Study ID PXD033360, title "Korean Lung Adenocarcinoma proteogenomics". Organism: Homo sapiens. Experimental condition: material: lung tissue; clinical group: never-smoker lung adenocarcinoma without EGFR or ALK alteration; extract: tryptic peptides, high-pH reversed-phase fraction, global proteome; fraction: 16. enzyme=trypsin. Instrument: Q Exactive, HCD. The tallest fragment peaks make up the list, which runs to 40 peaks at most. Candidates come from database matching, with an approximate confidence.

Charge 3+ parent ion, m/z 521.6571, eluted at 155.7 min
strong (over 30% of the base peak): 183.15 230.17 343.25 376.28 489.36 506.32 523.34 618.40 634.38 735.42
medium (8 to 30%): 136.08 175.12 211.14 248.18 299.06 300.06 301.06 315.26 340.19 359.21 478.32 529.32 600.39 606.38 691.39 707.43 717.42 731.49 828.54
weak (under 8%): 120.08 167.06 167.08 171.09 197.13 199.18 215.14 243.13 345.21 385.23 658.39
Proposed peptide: [TMT6plex]-LYQTPLELK[TMT6plex]
Certainty: 99%
Other candidates: none
Modified residues: a TMT 6/10/11-plex tag on the N-terminus and a TMT 6/10/11-plex tag on K9
Molecular formula: C68[13C]8H125N13[15N]2O19
Theoretical neutral mass: 1561.9485 Da
Intensity explained: 80%
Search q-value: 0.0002
From protein: Nuclear pore complex protein Nup98-Nup96 (NUP98, P52948)
Observed mass: 1561.949 Da
Residues the ladder does not order: none
Peak identities: 136.08 Imm-Y; 183.15 int(PL-28); 211.14 int(PL); 215.14 int(LE-28); 230.17 cleaved tag; 243.13 int(LE); 315.26 a1; 340.19 int(PLE); 343.25 b1; 376.28 y1; 478.32 a2; 489.36 y2; 506.32 b2; 600.39 y3-18; 606.38 a3; 618.40 y3; 634.38 b3; 707.43 a4; 717.42 b4-18; 731.49 y4; 735.42 b4; 828.54 y5